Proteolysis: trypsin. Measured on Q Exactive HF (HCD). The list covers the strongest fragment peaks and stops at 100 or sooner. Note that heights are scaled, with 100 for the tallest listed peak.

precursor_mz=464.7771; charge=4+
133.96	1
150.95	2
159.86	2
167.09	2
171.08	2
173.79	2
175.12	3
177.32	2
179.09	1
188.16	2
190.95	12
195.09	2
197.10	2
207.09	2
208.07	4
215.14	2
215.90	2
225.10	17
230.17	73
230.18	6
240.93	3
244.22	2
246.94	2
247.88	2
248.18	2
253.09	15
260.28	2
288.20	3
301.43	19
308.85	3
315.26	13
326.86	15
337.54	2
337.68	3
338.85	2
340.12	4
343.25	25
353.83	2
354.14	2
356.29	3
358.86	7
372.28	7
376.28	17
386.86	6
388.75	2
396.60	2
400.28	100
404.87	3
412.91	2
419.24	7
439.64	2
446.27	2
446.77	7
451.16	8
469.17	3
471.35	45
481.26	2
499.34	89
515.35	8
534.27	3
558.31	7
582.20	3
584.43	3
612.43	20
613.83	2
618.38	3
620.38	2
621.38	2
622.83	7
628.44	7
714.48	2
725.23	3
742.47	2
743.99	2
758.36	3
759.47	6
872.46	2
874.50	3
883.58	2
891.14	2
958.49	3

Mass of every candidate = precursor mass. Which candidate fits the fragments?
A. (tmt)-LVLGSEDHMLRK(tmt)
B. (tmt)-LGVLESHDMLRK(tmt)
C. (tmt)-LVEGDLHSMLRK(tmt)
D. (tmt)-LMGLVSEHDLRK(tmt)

Option B. The b and y ion matches total 5 for A, 9 for B, 3 for C and 2 for D.

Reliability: confident
Ion assignments: 197.10 -> int. SH-CO, 207.09 -> int. SH-H2O, 225.10 -> int. SH, 230.17 -> cleaved tag, 253.09 -> int. HD, 315.26 -> a1, 340.12 -> int. SHD, 343.25 -> b1, 354.14 -> int. ESH, 372.28 -> a2, 376.28 -> y1, 388.75 -> y4++, 400.28 -> b2, 446.27 -> y5++, 469.17 -> int. ESHD, 471.35 -> a3, 499.34 -> b3, 515.35 -> y2-NH3, 558.31 -> y7++, 584.43 -> a4, 612.43 -> b4, 613.83 -> y8-H2O++, 622.83 -> y8++, 628.44 -> y3-NH3, 759.47 -> y4-NH3, 874.50 -> y5-NH3